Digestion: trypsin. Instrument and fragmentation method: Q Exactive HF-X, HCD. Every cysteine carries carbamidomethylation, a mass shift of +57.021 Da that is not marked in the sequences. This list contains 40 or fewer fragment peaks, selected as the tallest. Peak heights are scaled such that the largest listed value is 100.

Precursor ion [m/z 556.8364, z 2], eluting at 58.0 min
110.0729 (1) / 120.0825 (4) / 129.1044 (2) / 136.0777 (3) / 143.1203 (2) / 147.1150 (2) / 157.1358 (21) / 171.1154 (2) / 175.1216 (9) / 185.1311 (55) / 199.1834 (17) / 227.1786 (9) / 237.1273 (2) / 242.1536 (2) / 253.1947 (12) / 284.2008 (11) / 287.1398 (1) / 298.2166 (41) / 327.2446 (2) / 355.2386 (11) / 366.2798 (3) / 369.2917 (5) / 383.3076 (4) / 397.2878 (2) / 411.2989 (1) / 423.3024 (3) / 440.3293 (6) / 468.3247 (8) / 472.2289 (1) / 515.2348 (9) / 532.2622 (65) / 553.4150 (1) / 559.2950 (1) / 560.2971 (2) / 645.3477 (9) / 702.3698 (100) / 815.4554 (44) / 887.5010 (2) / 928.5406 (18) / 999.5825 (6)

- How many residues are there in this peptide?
  10 residues.

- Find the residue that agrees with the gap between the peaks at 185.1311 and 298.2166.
  The two peaks differ by 113.0855; this matches leucine or isoleucine (L/I), residue mass 113.0841.

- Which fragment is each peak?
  {"LG-CO internal": 143.1203, "a_2+": 157.1358, "LG internal": 171.1154, "y_1+": 175.1216, "b_2+": 185.1311, "LL-CO internal": 199.1834, "LL internal": 227.1786, "LLG internal": 284.2008, "y_2-NH3+": 287.1398, "b_3+": 298.2166, "ALLG internal": 355.2386, "a_4+": 383.3076, "LLGI internal": 397.2878, "b_4+": 411.2989, "a_5+": 440.3293, "b_5+": 468.3247, "y_4-NH3+": 515.2348, "y_4+": 532.2622, "y_5+": 645.3477, "y_6+": 702.3698, "y_7+": 815.4554, "y_8+": 928.5406, "y_9+": 999.5825}

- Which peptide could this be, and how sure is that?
  LALLGIPMER
Chance of being right: 99%
Alternative assignments: none close

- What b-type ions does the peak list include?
  b2, b3, b4 and b5.

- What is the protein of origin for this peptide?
  Alpha/beta hydrolase (CNY62_02330, A0A1D2LP73, Brochothrix thermosphacta), residues 100 to 109 (shared; other genes: 1).

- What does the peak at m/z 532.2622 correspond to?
  The m/z 532.2622 peak is y_4+, meaning the last 4 residues (PMER), charge 1+.